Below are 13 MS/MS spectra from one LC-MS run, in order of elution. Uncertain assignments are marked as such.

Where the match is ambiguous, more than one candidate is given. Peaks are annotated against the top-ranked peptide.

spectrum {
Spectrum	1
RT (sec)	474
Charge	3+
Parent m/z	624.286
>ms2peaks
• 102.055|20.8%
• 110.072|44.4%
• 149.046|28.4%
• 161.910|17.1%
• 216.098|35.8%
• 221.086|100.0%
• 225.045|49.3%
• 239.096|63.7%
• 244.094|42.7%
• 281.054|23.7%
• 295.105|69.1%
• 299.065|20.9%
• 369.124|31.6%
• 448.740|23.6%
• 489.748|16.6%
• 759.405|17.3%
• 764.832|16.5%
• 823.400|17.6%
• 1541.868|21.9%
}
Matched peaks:
y7+: 823.40
y12++: 764.83
b2+ +NE: 244.09
y7-CH4SO+: 759.41
a2+: 216.10
imm E: 102.06
imm H: 110.07
Leading candidate: NEVFHM[Oxidation]HHSETAM[Oxidation]LR
ID confidence: 0.60

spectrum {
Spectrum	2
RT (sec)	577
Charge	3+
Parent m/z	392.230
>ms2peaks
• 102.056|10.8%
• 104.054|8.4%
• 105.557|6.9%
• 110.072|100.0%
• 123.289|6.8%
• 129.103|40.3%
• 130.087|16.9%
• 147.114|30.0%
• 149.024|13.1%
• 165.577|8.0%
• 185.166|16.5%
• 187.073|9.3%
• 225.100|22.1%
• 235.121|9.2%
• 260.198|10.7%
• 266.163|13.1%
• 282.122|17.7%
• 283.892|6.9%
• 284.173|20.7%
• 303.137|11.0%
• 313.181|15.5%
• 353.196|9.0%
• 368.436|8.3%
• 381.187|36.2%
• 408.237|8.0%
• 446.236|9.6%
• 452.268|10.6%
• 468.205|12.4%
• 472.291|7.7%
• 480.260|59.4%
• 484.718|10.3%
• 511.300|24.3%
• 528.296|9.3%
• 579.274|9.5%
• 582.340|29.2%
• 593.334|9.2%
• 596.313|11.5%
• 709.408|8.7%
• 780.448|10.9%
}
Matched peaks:
y1+ +K: 147.11
y2+ +H: 284.17
y5+ +GGI: 511.30
y6+ +A: 582.34
b2+ +SH: 225.10
b3+ +G: 282.12
b4+ +V: 381.19
b5+ +V: 480.26
y1-H2O+: 129.10
y1-NH3+: 130.09
y2-H2O+: 266.16
a4+: 353.20
a5+: 452.27
imm H: 110.07
Leading candidate: SHGVVIAGGIHK
ID confidence: 0.99
Modified residues: none; Molecular formula: C52H87N17O14; Theoretical neutral mass: 1173.6618 Da; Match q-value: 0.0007; Species: Saccharomyces cerevisiae

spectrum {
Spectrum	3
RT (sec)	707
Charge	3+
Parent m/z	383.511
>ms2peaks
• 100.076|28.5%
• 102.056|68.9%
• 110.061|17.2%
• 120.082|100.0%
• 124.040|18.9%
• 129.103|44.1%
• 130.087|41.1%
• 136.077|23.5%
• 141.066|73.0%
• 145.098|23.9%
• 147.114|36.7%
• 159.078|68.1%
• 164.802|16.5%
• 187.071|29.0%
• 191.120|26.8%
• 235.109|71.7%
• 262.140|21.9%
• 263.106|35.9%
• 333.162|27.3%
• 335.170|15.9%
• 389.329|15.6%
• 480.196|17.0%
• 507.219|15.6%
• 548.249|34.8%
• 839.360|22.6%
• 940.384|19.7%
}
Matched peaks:
y1+ +K: 147.11
y2+ +D: 262.14
y5++ +PYF: 335.17
b3+ +KGM[Oxidation]: 333.16
b4+ +M[Oxidation]: 480.20
y1-H2O+: 129.10
y1-NH3+: 130.09
imm F: 120.08
imm Y: 136.08
Leading candidate: KGM[Oxidation]M[Oxidation]PYFDK
ID confidence: 0.99
Modified residues: oxidation on M3 and oxidation on M4; Molecular formula: C51H77N11O15S2; Theoretical neutral mass: 1147.5042 Da; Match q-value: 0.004; Species: Saccharomyces cerevisiae

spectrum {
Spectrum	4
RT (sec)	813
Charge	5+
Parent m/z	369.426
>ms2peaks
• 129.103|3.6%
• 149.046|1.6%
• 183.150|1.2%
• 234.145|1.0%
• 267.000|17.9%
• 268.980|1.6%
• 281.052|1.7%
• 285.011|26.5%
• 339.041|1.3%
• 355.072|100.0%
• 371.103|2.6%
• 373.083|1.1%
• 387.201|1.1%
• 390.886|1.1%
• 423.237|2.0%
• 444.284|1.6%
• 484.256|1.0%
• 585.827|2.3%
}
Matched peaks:
y2+ +SK: 234.15
y4+ +PL: 444.28
b3+ +TRE: 387.20
b4+ +P: 484.26
y1-H2O+: 129.10
Leading candidate: TREPLQPRPPVKPLSK
ID confidence: 0.90
Modified residues: none; Molecular formula: C83H143N25O22; Theoretical neutral mass: 1842.0840 Da; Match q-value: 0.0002; Species: Saccharomyces cerevisiae

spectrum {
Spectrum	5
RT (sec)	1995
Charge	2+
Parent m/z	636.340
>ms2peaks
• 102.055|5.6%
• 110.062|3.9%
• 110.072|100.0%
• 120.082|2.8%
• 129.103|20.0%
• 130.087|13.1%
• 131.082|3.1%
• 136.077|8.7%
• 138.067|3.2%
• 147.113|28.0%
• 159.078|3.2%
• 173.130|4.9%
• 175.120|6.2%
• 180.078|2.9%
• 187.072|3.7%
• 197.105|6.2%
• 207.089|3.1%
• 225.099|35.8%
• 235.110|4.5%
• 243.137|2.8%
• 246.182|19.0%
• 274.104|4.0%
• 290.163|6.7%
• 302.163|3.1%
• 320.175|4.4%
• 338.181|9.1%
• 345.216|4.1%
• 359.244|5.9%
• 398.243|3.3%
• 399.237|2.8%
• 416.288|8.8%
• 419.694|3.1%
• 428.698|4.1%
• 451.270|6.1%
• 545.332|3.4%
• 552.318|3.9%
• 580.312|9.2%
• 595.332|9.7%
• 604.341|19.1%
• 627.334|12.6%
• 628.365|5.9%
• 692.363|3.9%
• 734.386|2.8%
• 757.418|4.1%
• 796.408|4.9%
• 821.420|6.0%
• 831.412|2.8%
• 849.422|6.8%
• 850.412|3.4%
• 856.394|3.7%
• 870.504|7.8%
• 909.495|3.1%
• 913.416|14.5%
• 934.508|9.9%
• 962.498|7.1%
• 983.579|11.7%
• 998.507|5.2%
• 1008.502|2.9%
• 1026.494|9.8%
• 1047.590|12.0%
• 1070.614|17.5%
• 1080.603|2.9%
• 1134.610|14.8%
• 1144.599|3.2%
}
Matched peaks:
y1+ +K: 147.11
y2+ +V: 246.18
y4+ +GI: 416.29
y5+ +E: 545.33
y6+ +M[Oxidation]: 692.36
y7+ +E: 821.42
y8+ +L: 934.51
y9+ +L: 1047.59
y10+ +S: 1134.61
b2+ +HS: 225.10
b3+ +L: 338.18
b4+ +L: 451.27
b5+ +E: 580.31
b7+ +M[Oxidation]E: 856.39
b7++: 428.70
b8+ +G: 913.42
b9+ +I: 1026.49
y1-H2O+: 129.10
y1-NH3+: 130.09
y6-CH4SO+: 628.37
y7-CH4SO+: 757.42
y9-CH4SO+: 983.58
y10-CH4SO+: 1070.61
b2-H2O+: 207.09
b3-H2O+: 320.18
b7-H2O++: 419.69
b9-CH4SO+: 962.50
a2+: 197.11
a5+: 552.32
a9+: 998.51
precursor-CH4SO++: 604.34
precursor-H2O++: 627.33
internal EG-CO: 159.08
internal EG: 187.07
internal LE: 243.14
imm E: 102.06
imm H: 110.07
Leading candidate: HSLLEM[Oxidation]EGIVK
ID confidence: 0.99
Modified residues: oxidation on M6; Molecular formula: C55H94N14O18S; Theoretical neutral mass: 1270.6591 Da; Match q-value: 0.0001; Species: Saccharomyces cerevisiae

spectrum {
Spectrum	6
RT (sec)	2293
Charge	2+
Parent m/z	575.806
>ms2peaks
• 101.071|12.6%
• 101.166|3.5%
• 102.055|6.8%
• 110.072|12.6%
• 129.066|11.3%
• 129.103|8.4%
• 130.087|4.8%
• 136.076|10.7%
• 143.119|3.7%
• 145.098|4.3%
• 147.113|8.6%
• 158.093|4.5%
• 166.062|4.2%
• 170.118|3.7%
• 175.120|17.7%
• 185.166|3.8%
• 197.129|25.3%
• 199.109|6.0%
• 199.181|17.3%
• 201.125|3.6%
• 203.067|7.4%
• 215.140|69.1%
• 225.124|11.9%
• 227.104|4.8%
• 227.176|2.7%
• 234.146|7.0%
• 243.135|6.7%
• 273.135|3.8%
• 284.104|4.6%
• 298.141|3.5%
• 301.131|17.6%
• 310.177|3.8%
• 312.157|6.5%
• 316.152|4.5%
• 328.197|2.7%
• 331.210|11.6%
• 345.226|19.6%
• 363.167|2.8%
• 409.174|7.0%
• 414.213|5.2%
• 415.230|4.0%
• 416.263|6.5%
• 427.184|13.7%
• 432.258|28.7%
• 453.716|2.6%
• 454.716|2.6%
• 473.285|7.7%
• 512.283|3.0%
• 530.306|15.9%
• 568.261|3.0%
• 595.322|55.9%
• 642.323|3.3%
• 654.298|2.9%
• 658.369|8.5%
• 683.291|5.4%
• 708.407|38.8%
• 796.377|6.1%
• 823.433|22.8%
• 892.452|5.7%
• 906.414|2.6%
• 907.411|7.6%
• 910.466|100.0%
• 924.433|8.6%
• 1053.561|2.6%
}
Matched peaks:
y1+ +K: 147.11
y2+ +Y: 310.18
y4+ +EE: 568.26
y5+ +D: 683.29
y6+ +L: 796.38
y7+ +Q: 924.43
b2+ +LI: 227.18
y1-H2O+: 129.10
y1-NH3+: 130.09
y7-NH3+: 907.41
y7-H2O++: 453.72
a2+: 199.18
imm Q: 101.07
imm E: 102.06
imm Y: 136.08
Leading candidate: LIQLDEEYK
ID confidence: 0.90
Modified residues: none; Molecular formula: C52H83N11O18; Theoretical neutral mass: 1149.5918 Da; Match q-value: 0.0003; Species: Saccharomyces cerevisiae

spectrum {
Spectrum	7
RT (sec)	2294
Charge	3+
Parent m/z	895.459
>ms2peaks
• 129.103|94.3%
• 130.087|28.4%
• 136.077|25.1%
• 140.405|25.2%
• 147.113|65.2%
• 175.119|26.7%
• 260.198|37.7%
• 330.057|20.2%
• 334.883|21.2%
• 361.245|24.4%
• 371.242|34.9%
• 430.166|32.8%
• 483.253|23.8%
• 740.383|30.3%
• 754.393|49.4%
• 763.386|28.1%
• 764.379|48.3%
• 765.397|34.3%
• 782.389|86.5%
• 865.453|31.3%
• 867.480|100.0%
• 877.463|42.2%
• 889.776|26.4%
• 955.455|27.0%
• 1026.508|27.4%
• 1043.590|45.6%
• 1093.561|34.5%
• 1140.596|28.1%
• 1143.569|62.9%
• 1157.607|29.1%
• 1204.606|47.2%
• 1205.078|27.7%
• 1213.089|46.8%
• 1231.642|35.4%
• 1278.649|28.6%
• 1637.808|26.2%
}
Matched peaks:
y1+ +K: 147.11
y2+ +I: 260.20
y3+ +T: 361.25
y9+: 1043.59
y16++: 865.45
y20++: 1143.57
y23++ +GNV: 1278.65
b8+: 955.46
b14++: 764.38
b22++: 1213.09
y1-H2O+: 129.10
y1-NH3+: 130.09
y10-NH3+: 1140.60
b5-NH3+: 483.25
precursor-NH3+++: 889.78
imm Y: 136.08
Leading candidate: KGNVTYYEAEATSINPDRNTVTIK
ID confidence: 0.90
Modified residues: none; Molecular formula: C116H186N32O41; Theoretical neutral mass: 2683.3453 Da; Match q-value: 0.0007; Species: Saccharomyces cerevisiae

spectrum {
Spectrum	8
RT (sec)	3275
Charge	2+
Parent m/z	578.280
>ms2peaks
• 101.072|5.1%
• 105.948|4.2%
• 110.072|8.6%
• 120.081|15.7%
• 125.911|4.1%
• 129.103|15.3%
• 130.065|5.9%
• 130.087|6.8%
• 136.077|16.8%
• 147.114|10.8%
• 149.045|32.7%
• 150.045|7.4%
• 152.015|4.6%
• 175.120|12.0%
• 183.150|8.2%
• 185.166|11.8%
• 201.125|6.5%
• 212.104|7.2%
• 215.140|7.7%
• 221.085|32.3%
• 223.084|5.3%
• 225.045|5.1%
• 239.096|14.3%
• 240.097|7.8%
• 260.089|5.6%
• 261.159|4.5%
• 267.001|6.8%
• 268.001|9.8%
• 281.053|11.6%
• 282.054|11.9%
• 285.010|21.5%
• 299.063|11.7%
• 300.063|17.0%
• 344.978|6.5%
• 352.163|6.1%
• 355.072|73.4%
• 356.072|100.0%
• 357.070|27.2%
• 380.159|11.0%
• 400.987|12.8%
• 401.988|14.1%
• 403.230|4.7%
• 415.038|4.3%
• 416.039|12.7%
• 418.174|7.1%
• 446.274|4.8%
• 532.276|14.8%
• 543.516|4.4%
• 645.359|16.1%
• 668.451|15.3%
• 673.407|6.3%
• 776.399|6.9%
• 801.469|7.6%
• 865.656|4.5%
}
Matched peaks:
y1+ +R: 175.12
y3+ +ID: 403.23
y4+ +E: 532.28
y5+ +L: 645.36
y6+ +M: 776.40
b4+: 380.16
a4+: 352.16
imm Q: 101.07
Leading candidate: [Gln->pyro-Glu]-QGPNMLEIDR
ID confidence: 0.90
Modified residues: cyclisation to pyroglutamate on the N-terminus; Molecular formula: C48H78N14O17S; Theoretical neutral mass: 1154.5390 Da; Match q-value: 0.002; Species: Saccharomyces cerevisiae

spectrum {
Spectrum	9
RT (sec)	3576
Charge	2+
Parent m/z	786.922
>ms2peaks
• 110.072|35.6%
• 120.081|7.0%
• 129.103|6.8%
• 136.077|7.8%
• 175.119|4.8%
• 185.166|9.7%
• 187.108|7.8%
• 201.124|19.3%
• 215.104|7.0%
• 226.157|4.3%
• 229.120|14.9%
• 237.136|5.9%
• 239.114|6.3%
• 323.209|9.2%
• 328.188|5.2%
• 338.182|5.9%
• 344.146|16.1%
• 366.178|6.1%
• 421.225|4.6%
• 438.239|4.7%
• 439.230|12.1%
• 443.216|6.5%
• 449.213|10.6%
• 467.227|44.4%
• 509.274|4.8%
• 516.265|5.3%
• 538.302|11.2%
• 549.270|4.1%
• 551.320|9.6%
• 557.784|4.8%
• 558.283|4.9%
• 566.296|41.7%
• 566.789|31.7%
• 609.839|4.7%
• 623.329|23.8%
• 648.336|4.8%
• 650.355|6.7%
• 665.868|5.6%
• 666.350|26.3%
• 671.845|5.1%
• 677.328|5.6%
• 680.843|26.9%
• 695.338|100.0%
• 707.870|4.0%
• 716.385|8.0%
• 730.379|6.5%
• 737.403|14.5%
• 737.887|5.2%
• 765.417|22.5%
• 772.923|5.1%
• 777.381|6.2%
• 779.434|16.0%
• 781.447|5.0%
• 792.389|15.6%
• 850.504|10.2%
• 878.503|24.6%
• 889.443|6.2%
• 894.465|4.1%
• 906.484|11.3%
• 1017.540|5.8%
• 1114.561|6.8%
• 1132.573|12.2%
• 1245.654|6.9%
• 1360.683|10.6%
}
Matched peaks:
y5+: 666.35
y6+ +L: 779.43
y7+ +V: 878.50
y11+: 1360.68
y11++: 680.84
b6+: 695.34
y1-H2O+: 129.10
y5-H2O+: 648.34
y11-H2O++: 671.85
b6-H2O+: 677.33
b10-H2O+: 1132.57
b10-H2O++: 566.79
a2+: 185.17
internal DVL: 328.19
internal EDV: 344.15
imm H: 110.07
imm Y: 136.08
Leading candidate: VLTHEDVLNEYLK
ID confidence: 0.90
Modified residues: none; Molecular formula: C71H113N17O23; Theoretical neutral mass: 1571.8195 Da; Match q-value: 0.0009; Species: Saccharomyces cerevisiae

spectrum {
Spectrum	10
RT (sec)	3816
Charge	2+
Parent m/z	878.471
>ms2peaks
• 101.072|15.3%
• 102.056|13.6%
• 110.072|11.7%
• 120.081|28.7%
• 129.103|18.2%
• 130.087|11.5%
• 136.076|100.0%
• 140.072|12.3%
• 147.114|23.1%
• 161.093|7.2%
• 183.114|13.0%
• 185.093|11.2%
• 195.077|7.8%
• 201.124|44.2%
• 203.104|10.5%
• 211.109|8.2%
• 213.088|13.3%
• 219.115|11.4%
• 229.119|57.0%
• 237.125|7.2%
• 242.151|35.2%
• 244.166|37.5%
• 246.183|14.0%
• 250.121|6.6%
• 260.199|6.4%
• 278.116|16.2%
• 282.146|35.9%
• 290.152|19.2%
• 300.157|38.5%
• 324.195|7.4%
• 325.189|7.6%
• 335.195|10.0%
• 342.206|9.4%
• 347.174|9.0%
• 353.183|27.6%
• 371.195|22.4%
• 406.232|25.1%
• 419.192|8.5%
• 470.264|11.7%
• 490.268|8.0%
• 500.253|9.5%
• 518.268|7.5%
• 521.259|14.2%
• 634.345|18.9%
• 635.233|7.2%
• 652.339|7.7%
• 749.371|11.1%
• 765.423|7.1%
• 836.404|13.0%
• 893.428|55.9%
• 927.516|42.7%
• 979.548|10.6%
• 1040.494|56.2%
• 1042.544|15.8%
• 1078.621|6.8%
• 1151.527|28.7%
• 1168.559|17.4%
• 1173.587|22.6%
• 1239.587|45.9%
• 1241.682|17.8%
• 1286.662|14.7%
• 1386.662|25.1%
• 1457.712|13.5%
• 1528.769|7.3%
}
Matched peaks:
y1+ +K: 147.11
y2+ +L: 260.20
y8+: 927.52
y9+ +D: 1042.54
y10+ +M: 1173.59
y11+ +I: 1286.66
b2+ +EV: 229.12
b3+ +I: 342.21
b4+ +Q: 470.26
y1-H2O+: 129.10
y1-NH3+: 130.09
b2-H2O+: 211.11
b3-H2O+: 324.20
a1+: 102.06
a2+: 201.12
internal QEI-H2O: 353.18
internal QEI: 371.20
imm Q: 101.07
Leading candidate: EVIQIMDPEQEIALK
ID confidence: 0.99
Modified residues: none; Molecular formula: C77H130N18O26S; Theoretical neutral mass: 1754.9124 Da; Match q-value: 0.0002; Species: Saccharomyces cerevisiae

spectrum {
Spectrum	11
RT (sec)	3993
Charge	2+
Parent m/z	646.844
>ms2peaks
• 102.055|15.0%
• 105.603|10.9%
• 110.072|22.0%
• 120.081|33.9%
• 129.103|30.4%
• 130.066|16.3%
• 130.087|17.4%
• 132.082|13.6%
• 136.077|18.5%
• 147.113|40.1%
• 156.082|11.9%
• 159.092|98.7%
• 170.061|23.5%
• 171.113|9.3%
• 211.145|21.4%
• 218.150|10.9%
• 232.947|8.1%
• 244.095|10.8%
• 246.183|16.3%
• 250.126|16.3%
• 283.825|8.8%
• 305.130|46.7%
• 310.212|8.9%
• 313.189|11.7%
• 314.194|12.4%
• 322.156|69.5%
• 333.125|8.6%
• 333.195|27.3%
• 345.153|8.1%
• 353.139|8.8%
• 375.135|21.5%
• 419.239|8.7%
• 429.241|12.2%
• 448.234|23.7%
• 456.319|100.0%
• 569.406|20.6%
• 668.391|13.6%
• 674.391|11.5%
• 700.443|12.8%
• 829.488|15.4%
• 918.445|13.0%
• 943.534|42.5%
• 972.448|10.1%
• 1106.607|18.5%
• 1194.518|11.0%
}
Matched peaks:
y1+ +K: 147.11
y2+ +V: 246.18
y4+ +PL: 456.32
y5+ +L: 569.41
y6+ +M: 700.44
y7+ +E: 829.49
y8+ +N: 943.53
y9+ +Y: 1106.61
y1-H2O+: 129.10
y1-NH3+: 130.09
a2+: 322.16
internal LP: 211.15
internal NE: 244.10
internal PLV: 310.21
internal NEM: 375.14
imm E: 102.06
imm Y: 136.08
imm W: 159.09
Leading candidate: WYNEMLPLVK
ID confidence: 0.99
Modified residues: none; Molecular formula: C62H93N13O15S; Theoretical neutral mass: 1291.6635 Da; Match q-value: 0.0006; Species: Saccharomyces cerevisiae

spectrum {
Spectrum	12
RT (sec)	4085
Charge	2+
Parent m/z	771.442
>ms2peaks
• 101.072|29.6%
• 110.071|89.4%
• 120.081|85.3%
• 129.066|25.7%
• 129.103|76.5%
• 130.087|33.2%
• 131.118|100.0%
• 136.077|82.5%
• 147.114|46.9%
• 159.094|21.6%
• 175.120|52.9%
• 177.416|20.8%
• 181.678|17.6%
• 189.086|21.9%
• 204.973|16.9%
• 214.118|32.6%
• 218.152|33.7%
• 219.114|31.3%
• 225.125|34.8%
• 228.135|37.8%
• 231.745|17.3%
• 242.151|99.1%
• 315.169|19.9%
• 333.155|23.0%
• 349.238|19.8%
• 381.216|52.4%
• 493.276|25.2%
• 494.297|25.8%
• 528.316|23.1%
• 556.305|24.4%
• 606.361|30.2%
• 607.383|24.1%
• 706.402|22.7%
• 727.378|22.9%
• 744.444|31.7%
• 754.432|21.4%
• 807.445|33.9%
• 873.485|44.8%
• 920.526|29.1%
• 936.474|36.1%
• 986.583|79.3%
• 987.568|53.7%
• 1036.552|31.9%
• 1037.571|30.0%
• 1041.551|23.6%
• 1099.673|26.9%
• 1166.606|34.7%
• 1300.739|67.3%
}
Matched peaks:
y1+ +K: 147.11
y2+ +A: 218.15
y3+ +Y: 381.22
y4+ +L: 494.30
y5+ +L: 607.38
y6+ +H: 744.44
y7+ +E: 873.49
y8+ +L: 986.58
y9+ +I: 1099.67
y11+ +SN: 1300.74
b2+ +LQ: 242.15
b5+ +SNI: 556.31
y1-H2O+: 129.10
y1-NH3+: 130.09
b2-NH3+: 225.13
a5+: 528.32
internal NI: 228.14
internal SNI: 315.17
internal ILEH: 493.28
imm Q: 101.07
imm H: 110.07
imm Y: 136.08
Leading candidate: LQSNILEHLLYAK
ID confidence: 0.99
Modified residues: none; Molecular formula: C71H116N18O20; Theoretical neutral mass: 1540.8613 Da; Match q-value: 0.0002; Species: Saccharomyces cerevisiae

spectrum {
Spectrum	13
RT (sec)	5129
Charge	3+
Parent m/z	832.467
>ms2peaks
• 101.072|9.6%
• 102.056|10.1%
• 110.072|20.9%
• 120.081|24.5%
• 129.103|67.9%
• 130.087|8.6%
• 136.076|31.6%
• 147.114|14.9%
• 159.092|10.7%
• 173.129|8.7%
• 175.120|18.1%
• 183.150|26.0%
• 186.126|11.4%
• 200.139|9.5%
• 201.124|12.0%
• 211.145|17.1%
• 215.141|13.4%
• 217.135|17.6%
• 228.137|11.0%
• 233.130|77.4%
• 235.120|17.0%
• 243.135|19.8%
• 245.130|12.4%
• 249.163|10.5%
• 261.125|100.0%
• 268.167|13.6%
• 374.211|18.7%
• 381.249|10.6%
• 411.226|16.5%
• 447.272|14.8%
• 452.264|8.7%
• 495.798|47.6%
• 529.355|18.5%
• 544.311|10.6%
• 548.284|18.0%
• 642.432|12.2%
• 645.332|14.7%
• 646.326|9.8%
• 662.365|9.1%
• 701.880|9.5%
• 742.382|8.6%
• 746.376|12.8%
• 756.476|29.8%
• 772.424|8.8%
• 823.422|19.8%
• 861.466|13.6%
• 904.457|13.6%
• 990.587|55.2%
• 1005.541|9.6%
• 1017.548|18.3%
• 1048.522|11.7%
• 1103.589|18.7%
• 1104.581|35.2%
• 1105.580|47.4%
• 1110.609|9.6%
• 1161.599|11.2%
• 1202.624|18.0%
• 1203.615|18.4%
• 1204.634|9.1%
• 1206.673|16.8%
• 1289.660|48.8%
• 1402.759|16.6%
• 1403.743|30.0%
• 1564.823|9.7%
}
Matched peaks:
y1+ +R: 175.12
y6+: 642.43
y7+ +N: 756.48
y8++ +H: 447.27
y9+ +P: 990.59
y9++: 495.80
y11+ +TD: 1206.67
y18++: 1005.54
y20++ +PL: 1110.61
y10-H2O++: 544.31
internal PLG: 268.17
internal PLGL: 381.25
imm E: 102.06
imm H: 110.07
imm F: 120.08
imm Y: 136.08
Leading candidate: KFPLGLYLDEITDPHNIGAIIR
ID confidence: 0.90
Modified residues: none; Molecular formula: C116H183N29O32; Theoretical neutral mass: 2494.3584 Da; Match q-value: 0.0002; Species: Saccharomyces cerevisiae

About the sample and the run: The sample derives from Saccharomyces cerevisiae. Conditions of this sample: material: mitochondria; genotype: wild type; method: Orbitrap Exploris 480, DDA positive mode. Digestion protease: trypsin. Fragmentation: HCD.